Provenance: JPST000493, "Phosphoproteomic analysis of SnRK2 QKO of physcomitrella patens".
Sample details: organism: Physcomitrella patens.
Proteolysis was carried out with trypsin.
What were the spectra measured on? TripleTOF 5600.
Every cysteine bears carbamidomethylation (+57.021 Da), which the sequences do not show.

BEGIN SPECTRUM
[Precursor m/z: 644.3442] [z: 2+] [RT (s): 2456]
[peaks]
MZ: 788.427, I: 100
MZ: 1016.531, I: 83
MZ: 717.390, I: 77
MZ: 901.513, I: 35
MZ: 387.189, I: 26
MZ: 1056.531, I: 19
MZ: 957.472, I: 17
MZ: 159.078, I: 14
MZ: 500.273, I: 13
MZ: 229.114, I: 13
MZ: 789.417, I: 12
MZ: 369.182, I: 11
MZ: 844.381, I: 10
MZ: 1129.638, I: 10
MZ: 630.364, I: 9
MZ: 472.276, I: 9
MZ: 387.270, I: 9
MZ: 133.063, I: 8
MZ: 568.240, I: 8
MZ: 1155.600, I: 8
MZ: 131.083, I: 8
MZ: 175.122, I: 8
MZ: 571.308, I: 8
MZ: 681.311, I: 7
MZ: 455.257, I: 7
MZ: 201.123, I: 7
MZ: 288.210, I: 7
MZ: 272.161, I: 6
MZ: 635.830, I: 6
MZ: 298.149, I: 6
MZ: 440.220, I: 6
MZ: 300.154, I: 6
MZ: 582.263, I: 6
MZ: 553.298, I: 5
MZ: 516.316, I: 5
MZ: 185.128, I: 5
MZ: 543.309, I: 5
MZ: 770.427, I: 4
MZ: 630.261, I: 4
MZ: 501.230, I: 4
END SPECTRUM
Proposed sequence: SALDLASNEVIR
Probability correct: 0.90
Modifications: none | Molecular formula: C54H94N16O20 | Calculated monoisotopic mass: 1286.6830 Da | Intensity explained: 75% | Bonds covered: 9 of 11 | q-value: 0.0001
Assignments:
175.12  y_1
387.27  y_3
516.32  y_4
630.36  y_5
717.39  y_6
788.43  y_7
901.51  y_8
1016.53  y_9
1129.64  y_10
159.08  b_2
272.16  b_3
387.19  b_4
500.27  b_5
571.31  b_6
770.43  y_7-H2O
369.18  b_4-H2O
553.30  b_6-H2O
131.08  a_2
472.28  a_5
635.83  prec-NH3^2
185.13  internal AL
300.15  internal ALD